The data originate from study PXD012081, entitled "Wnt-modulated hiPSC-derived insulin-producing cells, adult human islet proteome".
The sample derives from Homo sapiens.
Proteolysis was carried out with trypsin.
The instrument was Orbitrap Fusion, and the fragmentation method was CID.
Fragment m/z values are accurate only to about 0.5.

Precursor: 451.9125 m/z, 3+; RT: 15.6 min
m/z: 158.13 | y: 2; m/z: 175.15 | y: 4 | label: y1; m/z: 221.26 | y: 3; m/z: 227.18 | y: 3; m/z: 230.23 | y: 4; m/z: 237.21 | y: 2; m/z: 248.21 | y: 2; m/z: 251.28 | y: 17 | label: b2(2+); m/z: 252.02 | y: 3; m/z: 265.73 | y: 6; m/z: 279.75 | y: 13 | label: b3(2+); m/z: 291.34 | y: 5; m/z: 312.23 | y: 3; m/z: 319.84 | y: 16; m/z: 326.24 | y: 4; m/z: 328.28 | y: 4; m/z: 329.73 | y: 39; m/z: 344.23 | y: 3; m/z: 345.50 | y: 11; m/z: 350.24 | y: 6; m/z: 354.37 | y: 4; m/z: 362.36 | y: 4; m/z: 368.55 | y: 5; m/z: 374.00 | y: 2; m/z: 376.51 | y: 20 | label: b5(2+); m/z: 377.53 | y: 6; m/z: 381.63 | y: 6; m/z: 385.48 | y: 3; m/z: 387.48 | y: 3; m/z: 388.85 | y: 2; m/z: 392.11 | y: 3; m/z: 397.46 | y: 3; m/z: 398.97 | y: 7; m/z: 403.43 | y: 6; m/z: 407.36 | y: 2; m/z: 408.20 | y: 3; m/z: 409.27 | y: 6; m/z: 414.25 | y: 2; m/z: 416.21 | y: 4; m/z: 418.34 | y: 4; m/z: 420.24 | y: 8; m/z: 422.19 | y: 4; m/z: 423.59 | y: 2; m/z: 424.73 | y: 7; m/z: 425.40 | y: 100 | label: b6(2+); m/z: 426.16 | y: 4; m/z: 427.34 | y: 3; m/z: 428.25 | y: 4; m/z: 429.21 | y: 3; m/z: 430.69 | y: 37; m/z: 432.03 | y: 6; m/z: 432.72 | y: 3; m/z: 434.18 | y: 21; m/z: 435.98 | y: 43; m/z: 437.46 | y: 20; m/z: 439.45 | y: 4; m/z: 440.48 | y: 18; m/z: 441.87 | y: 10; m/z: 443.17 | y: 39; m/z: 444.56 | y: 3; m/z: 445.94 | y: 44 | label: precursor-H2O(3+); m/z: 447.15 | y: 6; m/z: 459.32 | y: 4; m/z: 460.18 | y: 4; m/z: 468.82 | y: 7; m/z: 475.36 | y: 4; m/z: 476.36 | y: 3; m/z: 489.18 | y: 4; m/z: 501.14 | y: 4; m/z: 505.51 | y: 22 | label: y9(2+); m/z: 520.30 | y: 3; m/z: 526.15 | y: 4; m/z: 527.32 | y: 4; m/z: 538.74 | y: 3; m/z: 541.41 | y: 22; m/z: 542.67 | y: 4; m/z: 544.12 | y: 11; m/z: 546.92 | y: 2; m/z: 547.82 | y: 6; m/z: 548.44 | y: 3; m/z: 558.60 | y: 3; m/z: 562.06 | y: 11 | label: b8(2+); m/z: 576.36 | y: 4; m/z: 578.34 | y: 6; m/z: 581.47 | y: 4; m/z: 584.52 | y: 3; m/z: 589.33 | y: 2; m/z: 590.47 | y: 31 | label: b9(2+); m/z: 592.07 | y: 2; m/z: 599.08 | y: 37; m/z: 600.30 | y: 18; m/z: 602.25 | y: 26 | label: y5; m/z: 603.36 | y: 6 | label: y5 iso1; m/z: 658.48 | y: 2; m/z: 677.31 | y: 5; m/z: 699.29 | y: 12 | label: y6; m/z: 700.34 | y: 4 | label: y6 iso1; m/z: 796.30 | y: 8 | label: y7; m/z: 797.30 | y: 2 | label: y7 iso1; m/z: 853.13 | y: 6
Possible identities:
  [+229.1629]-N[+0.9840]RGPPPSWGR (near certain, 98%)
Modifications: a TMT 6/10/11-plex tag on the N-terminus and deamidation on N1 | Chemical formula: C57[13C]4H93N18[15N]O16 | Precursor neutral mass: 1352.716 Da